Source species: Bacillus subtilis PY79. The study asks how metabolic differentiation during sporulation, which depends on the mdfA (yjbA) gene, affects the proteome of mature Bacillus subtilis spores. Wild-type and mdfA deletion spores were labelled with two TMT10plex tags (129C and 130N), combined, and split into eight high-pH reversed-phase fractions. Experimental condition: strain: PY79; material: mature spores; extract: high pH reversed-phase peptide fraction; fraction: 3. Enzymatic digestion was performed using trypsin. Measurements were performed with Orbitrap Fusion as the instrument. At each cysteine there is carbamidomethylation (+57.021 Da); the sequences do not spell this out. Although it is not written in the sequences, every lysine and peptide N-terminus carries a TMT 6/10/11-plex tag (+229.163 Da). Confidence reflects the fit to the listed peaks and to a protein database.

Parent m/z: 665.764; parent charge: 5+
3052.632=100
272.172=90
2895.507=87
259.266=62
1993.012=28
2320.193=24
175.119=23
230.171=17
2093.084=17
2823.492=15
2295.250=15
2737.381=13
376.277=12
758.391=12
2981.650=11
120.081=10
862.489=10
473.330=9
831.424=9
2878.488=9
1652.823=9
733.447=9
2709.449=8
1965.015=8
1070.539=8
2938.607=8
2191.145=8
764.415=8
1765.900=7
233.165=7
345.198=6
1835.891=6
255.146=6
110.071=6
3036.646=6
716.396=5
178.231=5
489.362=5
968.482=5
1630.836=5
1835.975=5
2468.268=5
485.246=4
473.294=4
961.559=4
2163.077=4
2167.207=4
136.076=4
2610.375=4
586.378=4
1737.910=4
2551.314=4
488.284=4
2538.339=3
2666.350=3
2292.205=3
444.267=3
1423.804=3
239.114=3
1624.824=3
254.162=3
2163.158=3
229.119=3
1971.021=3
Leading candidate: DVAGADEEKQELVEVVEFLKDPR + a sodium ion in place of a proton (+21.982 Da) (site open) - 40%
Observed mass: 3323.784 Da
Marked peaks: 120.081 is imm(F), 175.119 is y1+, 230.171 is tag ion, 254.162 is y2-H2O+, 255.146 is y2-NH3+, 272.172 is y2+, 345.198 is b1+, 444.267 is b2+, 586.378 is int LKD, 733.447 is int FLKD, 758.391 is b6+, 1624.824 is a11+, 1652.823 is b11+, 1737.910 is a12+, 1765.900 is b12+, 2093.084 is b15+, 2468.268 is b18+, 2938.607 is b20+